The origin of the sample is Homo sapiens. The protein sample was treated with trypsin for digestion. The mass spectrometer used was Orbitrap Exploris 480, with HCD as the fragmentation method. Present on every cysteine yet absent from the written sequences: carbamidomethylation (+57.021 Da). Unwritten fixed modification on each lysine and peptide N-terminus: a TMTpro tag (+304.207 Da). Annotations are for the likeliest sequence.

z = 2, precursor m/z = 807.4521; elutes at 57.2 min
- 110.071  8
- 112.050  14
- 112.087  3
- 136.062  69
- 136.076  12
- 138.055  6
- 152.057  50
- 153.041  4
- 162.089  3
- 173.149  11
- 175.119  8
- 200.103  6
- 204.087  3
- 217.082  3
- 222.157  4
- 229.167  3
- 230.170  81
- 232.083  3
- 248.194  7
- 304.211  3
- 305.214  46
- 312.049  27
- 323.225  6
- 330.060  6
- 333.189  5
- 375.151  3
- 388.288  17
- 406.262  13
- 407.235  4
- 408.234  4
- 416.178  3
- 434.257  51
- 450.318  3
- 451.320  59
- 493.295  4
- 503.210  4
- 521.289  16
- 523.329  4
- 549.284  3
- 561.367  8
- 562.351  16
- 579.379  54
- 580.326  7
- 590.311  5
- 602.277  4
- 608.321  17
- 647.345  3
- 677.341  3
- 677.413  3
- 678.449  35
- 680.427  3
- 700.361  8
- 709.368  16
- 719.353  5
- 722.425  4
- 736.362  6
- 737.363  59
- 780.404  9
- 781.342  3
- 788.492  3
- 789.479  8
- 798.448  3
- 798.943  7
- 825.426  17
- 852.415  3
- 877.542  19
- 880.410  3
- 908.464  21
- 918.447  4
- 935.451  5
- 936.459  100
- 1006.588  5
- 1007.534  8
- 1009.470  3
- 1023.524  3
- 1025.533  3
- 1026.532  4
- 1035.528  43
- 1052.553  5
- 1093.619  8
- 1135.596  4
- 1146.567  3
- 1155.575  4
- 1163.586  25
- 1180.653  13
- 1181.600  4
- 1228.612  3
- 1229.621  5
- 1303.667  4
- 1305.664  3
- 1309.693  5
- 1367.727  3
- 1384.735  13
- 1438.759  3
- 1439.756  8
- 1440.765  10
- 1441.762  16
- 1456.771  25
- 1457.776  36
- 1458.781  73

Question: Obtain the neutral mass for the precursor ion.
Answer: 1612.890 Da, the result of (m/z minus 1.00728) times 2.

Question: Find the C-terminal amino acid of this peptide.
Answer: Lysine, i.e. K.

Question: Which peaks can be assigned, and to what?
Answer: 451.320 -> y1 +K, 579.379 -> y2 +Q, 678.449 -> y3 +V, 877.542 -> y5 +AQ, 1006.588 -> y6 +E, 1093.619 -> y7 +S, 1180.653 -> y8 +S, 434.257 -> b1 +E, 521.289 -> b2 +S, 608.321 -> b3 +S, 737.363 -> b4 +E, 936.459 -> b6 +AQ, 1035.528 -> b7 +V, 1163.586 -> b8 +Q, 561.367 -> y2-H2O, 562.351 -> y2-NH3, 788.492 -> y4-H2O, 789.479 -> y4-NH3, 590.311 -> b3-H2O, 719.353 -> b4-H2O, 918.447 -> b6-H2O, 1146.567 -> b8-NH3, 406.262 -> a1, 493.295 -> a2, 580.326 -> a3, 709.368 -> a4, 908.464 -> a6, 1007.534 -> a7, 1135.596 -> a8, 798.448 -> precursor-H2O²⁺, 798.943 -> precursor-NH3²⁺, 200.103 -> int. AQ, 217.082 -> int. SE, 375.151 -> int. SSEA, 416.178 -> int. SEAQ, 305.214 -> intact tag

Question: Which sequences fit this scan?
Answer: ESSEAQVQK (0.99)

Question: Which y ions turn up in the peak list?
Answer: y1, y2, y3, y5, y6, y7 and y8.

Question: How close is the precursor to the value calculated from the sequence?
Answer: The expected m/z is 807.4531, making the error -1.3 ppm.

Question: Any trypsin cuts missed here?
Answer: The peptide contains none.

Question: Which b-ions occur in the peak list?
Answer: b1, b2, b3, b4, b6, b7 and b8.